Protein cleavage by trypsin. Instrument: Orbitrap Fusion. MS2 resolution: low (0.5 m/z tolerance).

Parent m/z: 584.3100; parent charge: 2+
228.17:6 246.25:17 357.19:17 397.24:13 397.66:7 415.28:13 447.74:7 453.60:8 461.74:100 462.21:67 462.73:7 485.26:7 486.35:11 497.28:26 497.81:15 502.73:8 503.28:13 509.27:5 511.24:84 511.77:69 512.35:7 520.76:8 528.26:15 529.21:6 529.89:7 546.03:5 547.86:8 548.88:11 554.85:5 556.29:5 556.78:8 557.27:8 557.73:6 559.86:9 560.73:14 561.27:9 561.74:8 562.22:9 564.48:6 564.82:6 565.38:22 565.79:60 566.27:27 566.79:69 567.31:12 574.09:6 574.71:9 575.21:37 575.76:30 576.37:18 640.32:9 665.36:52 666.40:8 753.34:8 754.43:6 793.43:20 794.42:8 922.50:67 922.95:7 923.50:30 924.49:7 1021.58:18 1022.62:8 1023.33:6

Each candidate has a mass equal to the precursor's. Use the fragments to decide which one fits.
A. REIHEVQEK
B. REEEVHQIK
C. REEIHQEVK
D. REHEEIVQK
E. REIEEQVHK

Selected: C, REEIHQEVK.

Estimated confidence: very strong
Annotated peaks:
ion	m/z
y(2)-18	228.17
y(2)	246.25
y(3)-18	357.19
b(3)-18	397.24
b(3)	415.28
b(7)(2+)	461.74
y(4)-18	485.26
y(4)-17	486.35
y(4)	503.28
b(8)(2+) or b(4)-17	511.24
b(4)	528.26
b(4) M+1	529.21
prec-18(2+)	575.21
y(5)	640.32
b(5)	665.36
b(5) M+1	666.40
y(6)	753.34
b(6)	793.43
b(6) M+1	794.42
b(7)	922.50
b(8)	1021.58
b(8) M+1	1022.62